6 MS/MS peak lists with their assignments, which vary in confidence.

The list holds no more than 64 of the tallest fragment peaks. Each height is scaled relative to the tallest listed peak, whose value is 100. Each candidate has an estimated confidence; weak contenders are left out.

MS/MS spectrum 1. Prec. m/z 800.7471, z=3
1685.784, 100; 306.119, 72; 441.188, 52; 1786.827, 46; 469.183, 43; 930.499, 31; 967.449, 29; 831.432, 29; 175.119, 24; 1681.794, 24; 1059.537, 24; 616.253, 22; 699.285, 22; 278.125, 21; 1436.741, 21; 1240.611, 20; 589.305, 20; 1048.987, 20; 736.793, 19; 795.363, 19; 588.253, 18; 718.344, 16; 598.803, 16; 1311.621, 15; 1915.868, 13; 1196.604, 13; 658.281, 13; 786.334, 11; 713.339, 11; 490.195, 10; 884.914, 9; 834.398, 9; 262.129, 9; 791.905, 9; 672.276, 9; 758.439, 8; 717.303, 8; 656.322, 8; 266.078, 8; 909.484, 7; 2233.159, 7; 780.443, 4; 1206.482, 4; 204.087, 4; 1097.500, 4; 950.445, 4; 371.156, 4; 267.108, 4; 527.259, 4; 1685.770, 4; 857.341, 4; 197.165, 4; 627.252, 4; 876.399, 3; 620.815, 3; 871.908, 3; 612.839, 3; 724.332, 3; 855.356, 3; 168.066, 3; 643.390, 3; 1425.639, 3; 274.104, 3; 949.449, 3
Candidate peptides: unknown

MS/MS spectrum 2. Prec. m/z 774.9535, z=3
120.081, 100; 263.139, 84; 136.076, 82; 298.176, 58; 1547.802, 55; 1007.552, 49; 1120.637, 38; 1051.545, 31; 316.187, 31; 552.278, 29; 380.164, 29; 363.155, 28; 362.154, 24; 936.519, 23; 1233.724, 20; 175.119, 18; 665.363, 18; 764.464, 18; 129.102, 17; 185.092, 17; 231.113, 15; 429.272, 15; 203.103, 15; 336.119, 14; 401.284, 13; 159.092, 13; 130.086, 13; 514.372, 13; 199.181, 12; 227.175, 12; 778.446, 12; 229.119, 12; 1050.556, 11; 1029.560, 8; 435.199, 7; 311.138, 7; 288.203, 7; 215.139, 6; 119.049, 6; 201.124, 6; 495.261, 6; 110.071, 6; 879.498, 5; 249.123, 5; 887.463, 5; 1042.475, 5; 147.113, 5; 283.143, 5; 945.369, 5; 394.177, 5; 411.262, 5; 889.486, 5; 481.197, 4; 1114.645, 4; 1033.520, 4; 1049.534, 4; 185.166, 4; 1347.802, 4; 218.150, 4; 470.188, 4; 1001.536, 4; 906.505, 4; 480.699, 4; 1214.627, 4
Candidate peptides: none found

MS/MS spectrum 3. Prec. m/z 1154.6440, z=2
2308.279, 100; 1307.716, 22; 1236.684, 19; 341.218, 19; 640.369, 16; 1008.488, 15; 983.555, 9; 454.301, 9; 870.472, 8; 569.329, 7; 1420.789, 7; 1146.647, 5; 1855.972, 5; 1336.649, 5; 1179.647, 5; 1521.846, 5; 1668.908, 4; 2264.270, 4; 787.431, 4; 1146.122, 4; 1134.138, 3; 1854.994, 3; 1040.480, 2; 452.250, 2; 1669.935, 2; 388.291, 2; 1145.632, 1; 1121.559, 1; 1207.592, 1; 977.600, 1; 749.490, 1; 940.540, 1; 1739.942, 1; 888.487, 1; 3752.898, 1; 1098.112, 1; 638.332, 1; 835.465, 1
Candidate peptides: no peptide assigned

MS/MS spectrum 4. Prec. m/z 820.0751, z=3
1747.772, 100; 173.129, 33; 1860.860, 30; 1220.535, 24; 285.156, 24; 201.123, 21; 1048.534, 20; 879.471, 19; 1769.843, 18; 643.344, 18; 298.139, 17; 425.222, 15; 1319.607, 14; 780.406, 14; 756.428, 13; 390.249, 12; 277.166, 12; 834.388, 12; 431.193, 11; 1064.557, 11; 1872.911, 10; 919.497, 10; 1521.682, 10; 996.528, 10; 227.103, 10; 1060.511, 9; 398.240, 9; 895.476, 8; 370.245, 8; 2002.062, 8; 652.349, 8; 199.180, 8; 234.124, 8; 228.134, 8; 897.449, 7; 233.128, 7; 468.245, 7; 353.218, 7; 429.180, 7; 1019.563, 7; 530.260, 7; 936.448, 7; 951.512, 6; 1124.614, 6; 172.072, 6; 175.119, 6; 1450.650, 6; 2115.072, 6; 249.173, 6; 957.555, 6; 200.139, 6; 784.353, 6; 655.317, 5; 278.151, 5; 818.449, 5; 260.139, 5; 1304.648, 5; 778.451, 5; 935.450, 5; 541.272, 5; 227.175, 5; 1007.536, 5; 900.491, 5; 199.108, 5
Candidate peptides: none found

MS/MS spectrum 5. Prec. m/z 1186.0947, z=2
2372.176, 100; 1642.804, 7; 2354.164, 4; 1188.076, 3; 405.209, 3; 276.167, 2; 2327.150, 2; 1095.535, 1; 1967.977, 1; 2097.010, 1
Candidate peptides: no reliable match

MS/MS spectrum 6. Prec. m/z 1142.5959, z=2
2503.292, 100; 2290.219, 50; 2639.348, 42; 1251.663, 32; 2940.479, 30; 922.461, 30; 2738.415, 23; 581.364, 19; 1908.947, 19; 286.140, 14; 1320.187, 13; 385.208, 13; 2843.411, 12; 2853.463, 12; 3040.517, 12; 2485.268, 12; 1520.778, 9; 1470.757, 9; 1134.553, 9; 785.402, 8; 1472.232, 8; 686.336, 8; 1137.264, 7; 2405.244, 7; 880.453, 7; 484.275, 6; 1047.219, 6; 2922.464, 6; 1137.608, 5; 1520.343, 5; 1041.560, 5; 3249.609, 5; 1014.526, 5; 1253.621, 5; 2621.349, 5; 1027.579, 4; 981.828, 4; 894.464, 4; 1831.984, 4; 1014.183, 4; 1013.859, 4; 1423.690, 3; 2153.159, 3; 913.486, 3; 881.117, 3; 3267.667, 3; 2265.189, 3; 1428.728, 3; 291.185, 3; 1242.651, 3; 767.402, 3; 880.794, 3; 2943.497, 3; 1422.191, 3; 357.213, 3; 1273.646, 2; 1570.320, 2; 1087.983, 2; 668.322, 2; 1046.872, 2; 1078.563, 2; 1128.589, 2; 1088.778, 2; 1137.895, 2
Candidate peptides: unidentified

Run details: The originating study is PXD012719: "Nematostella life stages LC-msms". Sample species: Nematostella vectensis. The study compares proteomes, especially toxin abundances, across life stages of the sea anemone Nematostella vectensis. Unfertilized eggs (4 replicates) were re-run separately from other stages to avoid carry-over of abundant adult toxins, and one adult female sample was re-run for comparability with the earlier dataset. Proteins were digested with trypsin. The mass spectrometer used for acquisition was Q Exactive. Charge deconvolution was applied to those fragments whose charge was readable.